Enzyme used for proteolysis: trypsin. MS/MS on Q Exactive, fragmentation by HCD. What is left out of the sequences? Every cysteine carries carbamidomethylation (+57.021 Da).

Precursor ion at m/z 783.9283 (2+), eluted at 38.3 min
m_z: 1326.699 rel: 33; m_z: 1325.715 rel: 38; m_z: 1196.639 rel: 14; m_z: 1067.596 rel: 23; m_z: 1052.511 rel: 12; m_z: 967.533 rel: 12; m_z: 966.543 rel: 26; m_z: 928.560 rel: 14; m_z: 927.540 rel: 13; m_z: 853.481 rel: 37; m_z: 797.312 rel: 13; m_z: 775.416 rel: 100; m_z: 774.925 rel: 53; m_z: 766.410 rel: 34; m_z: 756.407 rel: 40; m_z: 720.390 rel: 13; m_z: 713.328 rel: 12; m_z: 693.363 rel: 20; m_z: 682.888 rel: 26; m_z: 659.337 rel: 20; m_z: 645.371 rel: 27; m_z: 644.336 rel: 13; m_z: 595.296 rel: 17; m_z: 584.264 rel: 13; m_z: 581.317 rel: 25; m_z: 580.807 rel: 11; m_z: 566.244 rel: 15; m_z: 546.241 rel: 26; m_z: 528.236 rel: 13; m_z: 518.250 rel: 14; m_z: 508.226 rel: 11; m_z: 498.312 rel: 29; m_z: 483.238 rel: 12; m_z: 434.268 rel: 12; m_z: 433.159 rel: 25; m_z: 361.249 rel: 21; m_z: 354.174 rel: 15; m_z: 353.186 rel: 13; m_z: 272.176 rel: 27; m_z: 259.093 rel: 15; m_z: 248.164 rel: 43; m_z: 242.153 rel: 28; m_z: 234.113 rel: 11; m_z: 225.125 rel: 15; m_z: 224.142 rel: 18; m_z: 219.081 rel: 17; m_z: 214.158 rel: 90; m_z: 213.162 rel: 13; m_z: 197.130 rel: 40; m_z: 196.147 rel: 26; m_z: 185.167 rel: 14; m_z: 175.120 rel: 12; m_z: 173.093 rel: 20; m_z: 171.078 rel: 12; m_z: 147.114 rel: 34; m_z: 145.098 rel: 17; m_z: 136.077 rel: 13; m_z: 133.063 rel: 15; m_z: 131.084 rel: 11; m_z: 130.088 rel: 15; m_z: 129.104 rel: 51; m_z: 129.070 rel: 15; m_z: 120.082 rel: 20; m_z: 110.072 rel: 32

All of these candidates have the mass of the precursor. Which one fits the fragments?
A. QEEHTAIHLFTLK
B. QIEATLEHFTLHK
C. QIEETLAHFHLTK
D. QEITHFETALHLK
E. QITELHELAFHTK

QIEETLAHFHLTK, listed as C. b and y ion matches: 2 for A, 5 for B, 10 for C, 2 for D and 3 for E.

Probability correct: 99%
Peak labels: 147.114 [y(1)] | 248.164 [y(2)] | 361.249 [y(3)] | 498.312 [y(4)] | 645.371 [y(5)] | 853.481 [y(7)] | 966.543 [y(8)] | 1067.596 [y(9)] | 1196.639 [y(10)] | 1325.715 [y(11)] | 242.153 [b(2)] | 129.104 [y(1)-H2O] | 130.088 [y(1)-NH3] | 224.142 [b(2)-H2O] | 225.125 [b(2)-NH3] | 353.186 [b(3)-H2O] | 354.174 [b(3)-NH3] | 584.264 [b(5)-NH3] | 1052.511 [b(9)-NH3] | 595.296 [b(10)-NH3++] | 214.158 [a(2)] | 774.925 [precursor-H2O++] | 775.416 [precursor-NH3++] | 259.093 [internal-EE] | 110.072 [H immonium] | 120.082 [F immonium]